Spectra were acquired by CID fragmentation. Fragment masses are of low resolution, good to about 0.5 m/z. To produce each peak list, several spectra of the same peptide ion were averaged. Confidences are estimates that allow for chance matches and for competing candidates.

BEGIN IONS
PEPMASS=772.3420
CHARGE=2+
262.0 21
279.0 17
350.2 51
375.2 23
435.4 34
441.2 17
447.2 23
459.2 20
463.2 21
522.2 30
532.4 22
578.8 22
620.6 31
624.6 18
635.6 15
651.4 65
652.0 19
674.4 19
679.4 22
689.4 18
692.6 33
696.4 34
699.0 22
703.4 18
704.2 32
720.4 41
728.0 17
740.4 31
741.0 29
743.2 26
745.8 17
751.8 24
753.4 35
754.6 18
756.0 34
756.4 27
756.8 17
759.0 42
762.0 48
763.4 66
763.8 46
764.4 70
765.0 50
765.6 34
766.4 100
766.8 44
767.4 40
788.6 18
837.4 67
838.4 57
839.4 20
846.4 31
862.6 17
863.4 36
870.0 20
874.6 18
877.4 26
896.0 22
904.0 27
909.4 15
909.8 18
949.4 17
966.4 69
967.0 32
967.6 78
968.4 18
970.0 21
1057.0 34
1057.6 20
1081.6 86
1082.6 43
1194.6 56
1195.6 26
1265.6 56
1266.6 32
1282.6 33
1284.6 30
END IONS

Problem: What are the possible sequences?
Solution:
#1 MFALDEADEM[Oxidation]LSR	firm

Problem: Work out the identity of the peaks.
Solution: y3 at 375.2; y4 at 522.2; y5 at 651.4; y6 at 766.4; y7 at 837.4; y8 at 966.4; y9 at 1081.6; y10 at 1194.6; y11 at 1265.6; b3 at 350.2; b4 at 463.2; b11 at 1282.6; y8-NH3 at 949.4; b6-H2O at 689.4; a6 at 679.4; parent-H2O++ at 763.4; y9 isotope at 1082.6; y10 isotope at 1195.6; y11 isotope at 1266.6

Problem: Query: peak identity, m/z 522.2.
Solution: That's y4 at m/z 522.2, in other words the last 4 residues (MLSR), charge 1+.

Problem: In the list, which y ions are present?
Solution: y3, y4, y5, y6, y7, y8, y9, y10 and y11.

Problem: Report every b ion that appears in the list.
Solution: b3, b4 and b11.